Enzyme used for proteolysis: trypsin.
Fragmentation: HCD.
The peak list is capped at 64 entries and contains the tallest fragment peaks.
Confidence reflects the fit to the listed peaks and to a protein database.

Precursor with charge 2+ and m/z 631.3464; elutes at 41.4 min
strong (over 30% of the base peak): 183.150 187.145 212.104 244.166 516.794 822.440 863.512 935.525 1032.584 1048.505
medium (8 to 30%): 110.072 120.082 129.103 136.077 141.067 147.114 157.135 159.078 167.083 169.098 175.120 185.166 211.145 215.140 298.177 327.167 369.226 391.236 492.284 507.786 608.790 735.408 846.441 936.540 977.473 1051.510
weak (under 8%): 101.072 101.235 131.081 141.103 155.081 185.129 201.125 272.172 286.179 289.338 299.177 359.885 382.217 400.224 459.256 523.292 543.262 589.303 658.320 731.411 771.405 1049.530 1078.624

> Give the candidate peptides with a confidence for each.
GTAPLSGSVTFPK
Probability: 0.99

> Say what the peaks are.
120.082: imm F
129.103: y1-H2O
131.081: a2
141.067: b2-H2O
141.103: internal AP-CO
147.114: y1
159.078: b2
169.098: internal AP
183.150: internal PL-CO
201.125: internal LS
211.145: internal PL
212.104: b3-H2O
244.166: y2
298.177: internal PLS
327.167: b4
391.236: y3
459.256: y9-H2O^2
492.284: y4
507.786: y10-H2O^2
516.794: y10^2
735.408: y7
822.440: y8
935.525: y9
1032.584: y10

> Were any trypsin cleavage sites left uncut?
Missed cleavages: none.

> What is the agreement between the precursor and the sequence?
Since the calculated m/z is 631.3430, the error works out to +5.4 ppm.

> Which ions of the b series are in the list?
b2 and b4.

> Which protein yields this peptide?
Large ribosomal subunit protein uL1m (MRPL1, Q04599), residues 109 to 121.